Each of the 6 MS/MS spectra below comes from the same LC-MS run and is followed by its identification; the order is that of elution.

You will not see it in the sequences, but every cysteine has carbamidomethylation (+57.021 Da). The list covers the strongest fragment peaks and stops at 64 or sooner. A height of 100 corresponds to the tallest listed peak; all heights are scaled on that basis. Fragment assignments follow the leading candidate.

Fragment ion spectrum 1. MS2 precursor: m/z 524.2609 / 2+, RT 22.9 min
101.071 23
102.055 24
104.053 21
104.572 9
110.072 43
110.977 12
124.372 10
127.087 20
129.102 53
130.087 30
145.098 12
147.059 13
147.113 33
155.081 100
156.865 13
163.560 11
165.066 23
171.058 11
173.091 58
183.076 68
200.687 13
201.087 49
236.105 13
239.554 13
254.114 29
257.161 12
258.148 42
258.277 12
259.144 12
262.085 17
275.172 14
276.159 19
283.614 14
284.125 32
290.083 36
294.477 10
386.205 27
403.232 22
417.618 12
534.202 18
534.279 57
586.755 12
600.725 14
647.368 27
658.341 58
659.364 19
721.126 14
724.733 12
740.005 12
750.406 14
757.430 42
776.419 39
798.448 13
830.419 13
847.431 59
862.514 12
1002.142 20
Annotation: {"imm. Q": 101.071, "imm. E": 102.055, "imm. M": 104.053, "y1-H2O": 129.102, "y1-NH3": 130.087, "y1": 147.113, "a2": 173.091, "b2-H2O": 183.076, "b2": 201.087, "b3-H2O": 254.114, "y2-H2O": 257.161, "y2-NH3": 258.148, "y2": 275.172, "y3-NH3": 386.205, "y3": 403.232, "y4": 534.279, "y7-NH3": 830.419, "y7": 847.431}
Putative peptide: (ac)-GTAELMQQK - 0.99
Formula: C43H74N12O16S
Precursor mass error: +0.6 ppm
Matched intensity: 44%
Cleavages seen: 5 of 8
Order not fixed by the main ion series: G1-T2, A3-L5

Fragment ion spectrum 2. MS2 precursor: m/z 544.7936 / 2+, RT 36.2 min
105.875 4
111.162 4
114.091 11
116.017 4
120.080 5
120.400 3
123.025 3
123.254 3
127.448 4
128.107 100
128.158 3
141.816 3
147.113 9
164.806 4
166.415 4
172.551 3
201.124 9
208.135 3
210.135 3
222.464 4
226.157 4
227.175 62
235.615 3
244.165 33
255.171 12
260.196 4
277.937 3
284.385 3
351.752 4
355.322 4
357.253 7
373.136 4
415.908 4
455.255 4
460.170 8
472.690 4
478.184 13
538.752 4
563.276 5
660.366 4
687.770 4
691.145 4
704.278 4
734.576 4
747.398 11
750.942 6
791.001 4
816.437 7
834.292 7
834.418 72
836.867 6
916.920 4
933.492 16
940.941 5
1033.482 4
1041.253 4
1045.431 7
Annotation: {"a1": 128.107, "y1": 147.113, "y2-H2O": 226.157, "a2": 227.175, "y2": 244.165, "b2": 255.171, "y3": 357.253, "y4-NH3": 455.255, "y6": 660.366, "y7": 747.398, "y8": 834.418, "y9": 933.492}
Putative peptide: (ac)-LVSSTSDLPK - 0.99
Formula: C47H81N11O18
Precursor mass error: -3.2 ppm
Matched intensity: 62%
Cleavages seen: 7 of 9
Order not fixed by the main ion series: T5-D7

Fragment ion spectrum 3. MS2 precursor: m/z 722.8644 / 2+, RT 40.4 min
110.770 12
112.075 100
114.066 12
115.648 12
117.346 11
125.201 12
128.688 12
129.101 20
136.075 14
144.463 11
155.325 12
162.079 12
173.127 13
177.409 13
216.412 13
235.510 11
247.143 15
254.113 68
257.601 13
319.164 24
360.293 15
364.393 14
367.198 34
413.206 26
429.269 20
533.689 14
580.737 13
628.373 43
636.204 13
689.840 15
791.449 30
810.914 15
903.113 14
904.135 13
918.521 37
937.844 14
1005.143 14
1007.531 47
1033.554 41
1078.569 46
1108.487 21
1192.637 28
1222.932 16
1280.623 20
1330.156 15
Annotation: {"a1": 112.075, "y1-H2O": 129.101, "imm. Y": 136.075, "b2": 254.113, "y3": 319.164, "b3": 367.198, "y6": 628.373, "b12-H2O": 1280.623}
Putative peptide: (ac)-PNLASEYPIVDGK - 0.90
Formula: C65H101N15O22
Precursor mass error: -7.1 ppm
Matched intensity: 33%
Cleavages seen: 4 of 12
Order not fixed by the main ion series: P1-N2, A4-Y7, P8-V10, D11-K13

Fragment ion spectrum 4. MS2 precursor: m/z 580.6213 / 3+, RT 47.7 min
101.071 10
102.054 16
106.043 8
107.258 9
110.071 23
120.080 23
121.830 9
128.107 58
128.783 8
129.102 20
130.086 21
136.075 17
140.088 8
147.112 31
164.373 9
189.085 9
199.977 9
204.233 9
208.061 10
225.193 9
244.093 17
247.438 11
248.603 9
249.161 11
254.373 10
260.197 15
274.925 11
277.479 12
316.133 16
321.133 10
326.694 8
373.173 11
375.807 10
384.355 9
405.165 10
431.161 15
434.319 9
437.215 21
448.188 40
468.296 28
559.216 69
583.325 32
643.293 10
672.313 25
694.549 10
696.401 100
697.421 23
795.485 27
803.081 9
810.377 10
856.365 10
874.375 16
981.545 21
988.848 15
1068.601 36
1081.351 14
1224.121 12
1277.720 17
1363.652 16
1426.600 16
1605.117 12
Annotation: {"imm. Q": 101.071, "imm. H": 110.071, "a1": 128.107, "y1-H2O": 129.102, "y1-NH3": 130.086, "y1": 147.112, "internal-DQ": 244.093, "y2": 260.197, "b2": 316.133, "internal-SDAV": 373.173, "b3": 431.161, "internal-LDAH": 437.215, "y4": 468.296, "b4": 559.216, "y5": 583.325, "b5": 672.313, "y6": 696.401, "y7": 795.485, "b7-H2O": 856.365, "b7": 874.375, "y9": 981.545}
Putative peptide: (ac)-ICDQISDAVLDAHLK - 0.99
Formula: C74H122N20O26S
Precursor mass error: -8.0 ppm
Matched intensity: 53%
Cleavages seen: 12 of 14
Order not fixed by the main ion series: I1-C2, A12-H13

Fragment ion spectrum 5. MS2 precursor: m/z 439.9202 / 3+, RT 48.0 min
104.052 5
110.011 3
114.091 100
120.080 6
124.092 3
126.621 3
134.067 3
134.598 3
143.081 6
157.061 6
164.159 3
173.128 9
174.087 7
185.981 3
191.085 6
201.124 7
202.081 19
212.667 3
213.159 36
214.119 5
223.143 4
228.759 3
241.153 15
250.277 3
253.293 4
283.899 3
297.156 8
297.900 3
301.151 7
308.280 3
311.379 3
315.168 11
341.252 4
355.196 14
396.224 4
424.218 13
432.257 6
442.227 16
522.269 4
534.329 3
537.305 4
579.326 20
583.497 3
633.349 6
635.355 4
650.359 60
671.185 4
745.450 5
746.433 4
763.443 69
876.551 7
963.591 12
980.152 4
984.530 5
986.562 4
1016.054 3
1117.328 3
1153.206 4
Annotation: {"a1": 114.091, "imm. F": 120.080, "internal-SI-CO": 173.128, "internal-NS-CO": 174.087, "internal-SI": 201.124, "internal-NS": 202.081, "a2": 213.159, "internal-VN": 214.119, "b2-H2O": 223.143, "b2": 241.153, "internal-NSI-H2O": 297.156, "internal-VNS": 301.151, "internal-NSI": 315.168, "b3": 355.196, "b4-H2O": 424.218, "y3": 432.257, "b4": 442.227, "b5-H2O": 537.305, "y4": 579.326, "y5": 650.359, "y6": 763.443}
Putative peptide: (ac)-VVNSILAFREK - 0.99
Formula: C60H100N16O17
Precursor mass error: -4.9 ppm
Matched intensity: 74%
Cleavages seen: 7 of 10
Order not fixed by the main ion series: V1-V2, R9-K11

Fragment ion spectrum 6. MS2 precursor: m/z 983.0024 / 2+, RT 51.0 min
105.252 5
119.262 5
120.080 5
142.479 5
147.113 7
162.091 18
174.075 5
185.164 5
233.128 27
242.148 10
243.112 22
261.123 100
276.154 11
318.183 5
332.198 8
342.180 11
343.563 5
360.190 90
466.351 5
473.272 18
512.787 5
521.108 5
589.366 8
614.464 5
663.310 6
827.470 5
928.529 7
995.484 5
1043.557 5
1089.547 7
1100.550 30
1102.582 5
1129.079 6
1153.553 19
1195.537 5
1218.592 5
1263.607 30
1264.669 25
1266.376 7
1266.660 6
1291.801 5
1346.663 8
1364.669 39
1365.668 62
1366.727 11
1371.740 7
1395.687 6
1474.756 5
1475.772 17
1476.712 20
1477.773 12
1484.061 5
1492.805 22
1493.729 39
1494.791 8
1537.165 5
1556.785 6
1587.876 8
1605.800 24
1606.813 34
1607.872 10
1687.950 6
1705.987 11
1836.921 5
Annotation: {"imm. F": 120.080, "y1": 147.113, "a1": 162.091, "a2": 233.128, "internal-LQ": 242.148, "b2-H2O": 243.112, "b2": 261.123, "y2": 276.154, "a3": 332.198, "b3-H2O": 342.180, "b3": 360.190, "b4": 473.272, "y5": 589.366, "y7": 827.470, "y10": 1100.550, "y11": 1263.607, "y12-H2O": 1346.663, "y12": 1364.669, "y12 M+1": 1365.668, "y14": 1605.800, "y14 M+1": 1606.813}
Putative peptide: (ac)-FAVLQTYGDTTHTLVEK - 0.99
Formula: C89H137N21O29
Precursor mass error: +0.6 ppm
Matched intensity: 60%
Cleavages seen: 10 of 16
Order not fixed by the main ion series: F1-A2, G8-T10, T11-H12, T13-V15

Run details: The sample material stems from Homo sapiens. The sample was digested using trypsin. Method used for fragmentation: HCD.